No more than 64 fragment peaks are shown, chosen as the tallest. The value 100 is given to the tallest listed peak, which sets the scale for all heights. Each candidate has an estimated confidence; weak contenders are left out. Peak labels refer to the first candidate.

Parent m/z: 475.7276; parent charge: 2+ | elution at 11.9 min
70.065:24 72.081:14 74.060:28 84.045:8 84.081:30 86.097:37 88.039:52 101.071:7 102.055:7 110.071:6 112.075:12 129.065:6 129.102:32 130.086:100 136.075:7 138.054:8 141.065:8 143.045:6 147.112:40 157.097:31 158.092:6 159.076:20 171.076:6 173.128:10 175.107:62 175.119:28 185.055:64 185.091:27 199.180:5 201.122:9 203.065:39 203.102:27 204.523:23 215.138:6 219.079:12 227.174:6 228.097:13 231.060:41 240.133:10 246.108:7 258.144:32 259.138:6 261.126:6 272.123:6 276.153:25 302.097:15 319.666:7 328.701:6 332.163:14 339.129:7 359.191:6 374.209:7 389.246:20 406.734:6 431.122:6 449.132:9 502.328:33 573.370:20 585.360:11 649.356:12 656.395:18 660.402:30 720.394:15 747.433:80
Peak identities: 147.11 = y1 | 276.15 = y2 | 649.36 = y5 | 720.39 = y6 | 231.06 = b2 | 302.10 = b3 | 449.13 = b4 | 129.10 = y1-18 | 130.09 = y1-17 | 258.14 = y2-18 | 585.36 = y5-64 | 656.40 = y6-64 | 431.12 = b4-18 | 88.04 = a1 | 203.07 = a2 | 332.16 = AM[+15.9949]L internal | 374.21 = M[+15.9949]LI internal | 84.05 = E-18 immonium | 84.08 = K-17 immonium | 86.10 = L/I immonium | 102.06 = E immonium
Best candidate: DDAM[+15.9949]LIEK
Confidence in the match: 99%
Modified residues: oxidation on M4
Monoisotopic mass: 949.4426 Da
Explained intensity: 43%
Cleavages seen: 5 of 7
Source protein: Methylcrotonoyl-CoA carboxylase subunit alpha, mitochondrial (Mccc1, Q99MR8)
Species: Mus musculus
Precursor neutral mass: 949.441 Da
Specificity: one end was not made by the enzyme
Stretches of unproven order: none

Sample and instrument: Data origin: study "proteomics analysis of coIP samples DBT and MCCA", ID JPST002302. Organism of origin: Mus musculus. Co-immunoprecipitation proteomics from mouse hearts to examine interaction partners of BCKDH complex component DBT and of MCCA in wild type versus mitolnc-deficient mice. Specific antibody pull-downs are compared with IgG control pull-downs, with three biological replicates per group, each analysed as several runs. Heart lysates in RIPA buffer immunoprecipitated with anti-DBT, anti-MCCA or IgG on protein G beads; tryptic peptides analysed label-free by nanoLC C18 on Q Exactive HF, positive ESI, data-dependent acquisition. Protease used: trypsin. Precursor fragmentation: HCD.